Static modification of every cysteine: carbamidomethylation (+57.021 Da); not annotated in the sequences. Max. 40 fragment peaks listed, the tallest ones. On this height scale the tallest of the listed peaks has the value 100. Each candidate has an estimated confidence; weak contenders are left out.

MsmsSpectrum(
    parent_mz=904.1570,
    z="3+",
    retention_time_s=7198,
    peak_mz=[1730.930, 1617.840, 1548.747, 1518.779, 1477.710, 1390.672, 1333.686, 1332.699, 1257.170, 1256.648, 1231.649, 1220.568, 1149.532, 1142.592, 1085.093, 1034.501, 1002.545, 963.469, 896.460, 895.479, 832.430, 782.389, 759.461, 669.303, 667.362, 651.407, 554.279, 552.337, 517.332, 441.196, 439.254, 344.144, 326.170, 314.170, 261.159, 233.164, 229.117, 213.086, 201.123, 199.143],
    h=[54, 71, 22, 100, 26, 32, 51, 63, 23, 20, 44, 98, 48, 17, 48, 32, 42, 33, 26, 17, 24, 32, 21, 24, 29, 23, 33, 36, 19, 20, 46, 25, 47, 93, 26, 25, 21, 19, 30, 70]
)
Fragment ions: 199.14 [b2], 201.12 [int(DL-CO)], 213.09 [int(DP)], 229.12 [int(DL)], 314.17 [b3], 326.17 [int(LDP)], 344.14 [int(DLD)], 439.25 [int(PDLI)], 441.20 [int(DLDP)], 517.33 [y4], 552.34 [int(PDLII)], 651.41 [int(PDLIIV)], 759.46 [y6], 1002.55 [y9], 1085.09 [y19++], 1142.59 [y20++], 1231.65 [y11], 1256.65 [y22++], 1332.70 [y12], 1518.78 [y13], 1617.84 [y14], 1730.93 [y15]
Leading candidate: VVDLDPDLIIVWTTQGADIEKLEK 0.99
Modifications: none
Precursor error: +0.6 ppm
Share of listed intensity explained: 61%
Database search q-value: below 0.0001
Protein match: Ferrichrome ABC transporter ferrichrome-binding lipoprotein (BATR1942_14595, A0ABM5M103)
Taxon: Bacillus atrophaeus
Neutral mass: 2709.449 Da
Stretches of unproven order: P6-I9, T14-Q15, G16-D18, I19-E20, K21-K24
Probable second peptide in the scan: FLASGIADAMATWVEAR (2+), giving 261.16 [b2], 832.43 [y7], 963.47 [y8], 1034.50 [y9], 1149.53 [y10], 1220.57 [y11], 1390.67 [y13], 1477.71 [y14], 1548.75 [y15]

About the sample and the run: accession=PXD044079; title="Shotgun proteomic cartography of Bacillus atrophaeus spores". In terms of species, the sample is from Bacillus atrophaeus ATCC 9372. Sample conditions: strain: ATCC 9372; material: spores; extract: SDS-PAGE single band, trypsin digest. Enzyme: trypsin. The instrument was Q Exactive HF.